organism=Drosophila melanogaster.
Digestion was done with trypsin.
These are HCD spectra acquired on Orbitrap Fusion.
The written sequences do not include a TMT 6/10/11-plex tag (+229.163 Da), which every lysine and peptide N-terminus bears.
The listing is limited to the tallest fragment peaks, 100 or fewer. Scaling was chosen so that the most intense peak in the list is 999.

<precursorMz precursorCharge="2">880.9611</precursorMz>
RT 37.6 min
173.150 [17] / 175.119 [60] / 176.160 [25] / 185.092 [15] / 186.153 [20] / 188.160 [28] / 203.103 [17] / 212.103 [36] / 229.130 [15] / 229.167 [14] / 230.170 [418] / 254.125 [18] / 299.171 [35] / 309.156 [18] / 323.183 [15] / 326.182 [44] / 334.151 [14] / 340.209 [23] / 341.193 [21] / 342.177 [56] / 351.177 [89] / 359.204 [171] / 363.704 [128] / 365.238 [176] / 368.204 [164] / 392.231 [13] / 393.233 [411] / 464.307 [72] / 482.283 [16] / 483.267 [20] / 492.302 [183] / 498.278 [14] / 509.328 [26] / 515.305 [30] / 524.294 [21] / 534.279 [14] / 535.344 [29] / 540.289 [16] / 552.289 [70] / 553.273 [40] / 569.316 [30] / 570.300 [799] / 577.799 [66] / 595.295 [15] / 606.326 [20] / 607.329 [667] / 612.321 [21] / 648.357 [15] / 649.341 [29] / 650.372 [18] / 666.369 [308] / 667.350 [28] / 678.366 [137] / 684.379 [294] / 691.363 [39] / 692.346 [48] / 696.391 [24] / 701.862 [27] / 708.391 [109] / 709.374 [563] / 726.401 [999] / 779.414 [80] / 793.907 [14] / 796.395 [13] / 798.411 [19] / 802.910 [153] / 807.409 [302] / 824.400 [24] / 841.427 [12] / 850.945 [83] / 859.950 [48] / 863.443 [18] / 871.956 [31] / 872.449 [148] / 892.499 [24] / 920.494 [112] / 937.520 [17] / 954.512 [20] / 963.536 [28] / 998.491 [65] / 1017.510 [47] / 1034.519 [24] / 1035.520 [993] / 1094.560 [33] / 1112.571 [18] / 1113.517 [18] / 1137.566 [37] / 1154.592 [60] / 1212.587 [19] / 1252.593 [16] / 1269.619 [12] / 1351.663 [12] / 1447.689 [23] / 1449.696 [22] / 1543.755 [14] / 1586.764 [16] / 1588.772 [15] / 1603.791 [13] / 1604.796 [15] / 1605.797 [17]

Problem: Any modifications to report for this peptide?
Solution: No, none to report.

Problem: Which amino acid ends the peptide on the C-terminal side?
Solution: R, that is, arginine.

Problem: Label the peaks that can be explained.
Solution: y6 at 726.401 | b7 at 1035.520 | b3 at 607.329 | y6-NH3 at 709.374 | tag ion at 230.170 | b1 at 393.233 | b5 at 807.409 | b2 at 492.302 | a1 at 365.238 | y3 at 359.204 | int(PNR) at 368.204 | precursor-NH3++ at 872.449 | b4 at 678.366 | y6++ at 363.704 | b6 at 920.494 | y6-H2O at 708.391 | a5 at 779.414 | a2 at 464.307 | int(PNRPS) at 552.289 | y10++ at 577.799 | y10 at 1154.592 | y1 at 175.119 | y3-NH3 at 342.177 | b7-H2O at 1017.510 | y10-NH3 at 1137.566 | int(PN) at 212.103 | precursor-H2O++ at 871.956 | y4 at 515.305 | b10++ at 701.862 | y7-NH3 at 824.400 | a6 at 892.499 | y3-H2O at 341.193 | y5-NH3 at 612.321 | y8 at 954.512 | a4 at 650.372 | y11-NH3 at 1252.593 | int(PS) at 185.092 | b12++ at 793.907 | y4-NH3 at 498.278 | y12-NH3 at 1351.663 | y7 at 841.427 | y11 at 1269.619

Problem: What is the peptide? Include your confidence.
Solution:
  YVDAELDPNRPSR [99%]

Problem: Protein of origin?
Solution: Uncharacterized protein CG45076 (CG45076, C0HK92), residues 278 to 290.

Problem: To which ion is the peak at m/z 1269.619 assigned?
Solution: At m/z 1269.619: y11, corresponding to the last 11 residues (DAELDPNRPSR), charge 1+.

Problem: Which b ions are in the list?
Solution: b1, b2, b3, b4, b5, b6, b7, b10 and b12.

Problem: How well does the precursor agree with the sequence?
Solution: The m/z calculates to 880.9601, so the error is +1.2 ppm.